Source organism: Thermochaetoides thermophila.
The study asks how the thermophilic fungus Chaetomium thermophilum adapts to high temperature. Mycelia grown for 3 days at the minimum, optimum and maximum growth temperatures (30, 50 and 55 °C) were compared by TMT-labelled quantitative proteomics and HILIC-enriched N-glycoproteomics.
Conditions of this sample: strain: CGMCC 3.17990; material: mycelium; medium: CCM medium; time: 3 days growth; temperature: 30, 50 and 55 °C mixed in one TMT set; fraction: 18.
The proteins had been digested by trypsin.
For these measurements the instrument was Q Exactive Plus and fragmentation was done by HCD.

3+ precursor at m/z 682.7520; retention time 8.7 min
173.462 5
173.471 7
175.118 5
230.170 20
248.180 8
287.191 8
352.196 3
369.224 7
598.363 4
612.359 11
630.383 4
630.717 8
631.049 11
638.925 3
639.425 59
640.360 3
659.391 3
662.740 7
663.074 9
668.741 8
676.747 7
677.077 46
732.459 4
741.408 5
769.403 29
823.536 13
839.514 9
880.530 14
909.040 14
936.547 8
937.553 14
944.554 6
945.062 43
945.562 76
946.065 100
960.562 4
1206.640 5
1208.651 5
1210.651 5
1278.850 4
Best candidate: (tmt)-GPAQGEPK(tmt)PK(tmt)PPR, firm
Elemental formula: C84[13C]12H159N22[15N]3O23
Theoretical neutral mass: 2045.2354 Da
Precursor mass error: -0.6 ppm
Intensity explained: 40%
Bonds covered: 7 of 12
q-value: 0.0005
Species: Chaetomium thermophilum
Observed mass: 2045.234 Da
Annotation:
- 175.118: y1
- 369.224: y3
- 823.536: y5
- 639.425: y7²⁺
- 732.459: y9²⁺
- 880.530: y12²⁺
- 287.191: b1
- 640.360: b5
- 769.403: b6
- 612.359: b8²⁺
- 839.514: b10²⁺
- 352.196: y3-NH3
- 741.408: a6
- 676.747: precursor-H2O³⁺
- 677.077: precursor-NH3³⁺
- 230.170: intact tag